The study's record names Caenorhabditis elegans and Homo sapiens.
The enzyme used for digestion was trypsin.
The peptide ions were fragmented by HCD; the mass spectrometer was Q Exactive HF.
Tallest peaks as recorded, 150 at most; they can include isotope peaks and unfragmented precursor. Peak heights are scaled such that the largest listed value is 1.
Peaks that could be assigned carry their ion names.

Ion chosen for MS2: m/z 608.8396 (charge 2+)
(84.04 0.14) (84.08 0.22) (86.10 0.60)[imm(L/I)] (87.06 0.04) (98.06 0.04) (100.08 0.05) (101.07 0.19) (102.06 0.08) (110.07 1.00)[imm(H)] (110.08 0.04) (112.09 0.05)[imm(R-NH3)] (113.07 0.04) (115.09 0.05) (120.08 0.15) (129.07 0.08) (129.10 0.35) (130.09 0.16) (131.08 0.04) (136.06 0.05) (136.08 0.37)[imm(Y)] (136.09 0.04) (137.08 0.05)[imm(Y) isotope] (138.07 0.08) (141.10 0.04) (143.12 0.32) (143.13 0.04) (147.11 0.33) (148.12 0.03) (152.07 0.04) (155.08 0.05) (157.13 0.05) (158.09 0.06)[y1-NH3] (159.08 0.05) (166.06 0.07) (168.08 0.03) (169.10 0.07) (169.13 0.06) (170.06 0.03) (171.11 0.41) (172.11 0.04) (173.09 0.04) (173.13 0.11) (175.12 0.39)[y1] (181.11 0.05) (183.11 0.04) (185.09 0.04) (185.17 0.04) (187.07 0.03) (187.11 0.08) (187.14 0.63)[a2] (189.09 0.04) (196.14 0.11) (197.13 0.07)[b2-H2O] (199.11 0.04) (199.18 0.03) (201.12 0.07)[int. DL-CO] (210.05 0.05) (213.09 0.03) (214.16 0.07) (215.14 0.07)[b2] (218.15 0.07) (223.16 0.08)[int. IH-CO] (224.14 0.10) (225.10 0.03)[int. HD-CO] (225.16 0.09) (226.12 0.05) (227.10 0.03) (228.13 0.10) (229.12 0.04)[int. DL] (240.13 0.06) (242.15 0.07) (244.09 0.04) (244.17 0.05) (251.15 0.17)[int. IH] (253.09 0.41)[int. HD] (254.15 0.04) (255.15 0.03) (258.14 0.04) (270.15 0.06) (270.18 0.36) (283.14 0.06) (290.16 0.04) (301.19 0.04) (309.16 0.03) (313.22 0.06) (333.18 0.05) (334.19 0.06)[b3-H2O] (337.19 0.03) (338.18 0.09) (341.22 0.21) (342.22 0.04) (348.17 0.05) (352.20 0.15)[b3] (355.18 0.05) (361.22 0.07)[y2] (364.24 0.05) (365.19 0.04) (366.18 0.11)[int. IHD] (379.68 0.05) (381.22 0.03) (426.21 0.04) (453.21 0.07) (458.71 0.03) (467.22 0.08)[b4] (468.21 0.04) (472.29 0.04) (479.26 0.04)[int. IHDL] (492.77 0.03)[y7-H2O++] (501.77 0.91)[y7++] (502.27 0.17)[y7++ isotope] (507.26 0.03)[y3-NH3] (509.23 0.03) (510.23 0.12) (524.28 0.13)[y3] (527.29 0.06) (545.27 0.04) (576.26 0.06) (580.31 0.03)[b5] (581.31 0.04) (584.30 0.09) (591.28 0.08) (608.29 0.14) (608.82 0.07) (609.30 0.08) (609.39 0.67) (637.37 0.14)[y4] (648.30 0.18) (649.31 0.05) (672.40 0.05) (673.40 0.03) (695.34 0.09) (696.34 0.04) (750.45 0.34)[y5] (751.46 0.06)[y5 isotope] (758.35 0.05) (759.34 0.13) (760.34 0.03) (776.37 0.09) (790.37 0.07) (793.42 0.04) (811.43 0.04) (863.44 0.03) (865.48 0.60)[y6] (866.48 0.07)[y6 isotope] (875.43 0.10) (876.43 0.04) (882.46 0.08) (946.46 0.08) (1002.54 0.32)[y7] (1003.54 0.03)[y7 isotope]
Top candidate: TIHDLLYK[Carboxymethyl]R, 0.75